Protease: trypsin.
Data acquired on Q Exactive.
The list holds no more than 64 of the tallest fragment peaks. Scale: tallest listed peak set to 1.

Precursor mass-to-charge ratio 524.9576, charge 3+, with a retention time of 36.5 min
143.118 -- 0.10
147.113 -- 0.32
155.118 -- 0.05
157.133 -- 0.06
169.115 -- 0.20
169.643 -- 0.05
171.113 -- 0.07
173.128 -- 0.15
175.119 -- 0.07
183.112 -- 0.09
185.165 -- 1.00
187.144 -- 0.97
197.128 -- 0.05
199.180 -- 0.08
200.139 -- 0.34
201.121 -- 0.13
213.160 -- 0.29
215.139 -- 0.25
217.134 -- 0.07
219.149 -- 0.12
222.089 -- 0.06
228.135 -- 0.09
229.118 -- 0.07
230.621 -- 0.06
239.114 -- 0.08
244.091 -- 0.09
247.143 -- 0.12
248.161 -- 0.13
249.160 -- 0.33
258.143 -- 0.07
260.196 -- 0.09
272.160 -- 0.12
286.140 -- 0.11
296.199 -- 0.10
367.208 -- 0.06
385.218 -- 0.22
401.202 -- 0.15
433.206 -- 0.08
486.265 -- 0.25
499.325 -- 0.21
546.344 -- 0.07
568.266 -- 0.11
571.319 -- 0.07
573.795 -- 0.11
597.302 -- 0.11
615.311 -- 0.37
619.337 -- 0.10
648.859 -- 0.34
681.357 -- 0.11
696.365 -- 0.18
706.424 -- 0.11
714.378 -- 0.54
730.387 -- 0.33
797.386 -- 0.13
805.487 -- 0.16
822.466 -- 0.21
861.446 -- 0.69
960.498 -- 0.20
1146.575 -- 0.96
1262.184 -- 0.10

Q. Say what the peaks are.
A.
y1 +K: 147.113
y2 +T: 248.161
y3 +H: 385.218
y4 +T: 486.265
y5 +E: 615.311
y6 +V: 714.378
y7 +F: 861.446
y8 +V: 960.498
y10 +GE: 1146.575
y10^2: 573.795
y13^2 +VTI: 730.387
b2 +IV: 213.160
y3-18: 367.208
y5-18: 597.302
y6-18: 696.365
b3-18: 296.199
a2: 185.165
int IG-28: 143.118
int IG: 171.113
int TI-28: 187.144
int TI-18: 197.128
int TI: 215.139
int VF-28: 219.149
int EV: 229.118
int TH: 239.114
int VF: 247.143
int TIG: 272.160
int GEV: 286.140
int TIGE: 401.202
int GEVF: 433.206

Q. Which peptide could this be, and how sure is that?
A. IVTIGEVFVETHTK
Estimated confidence: 0.99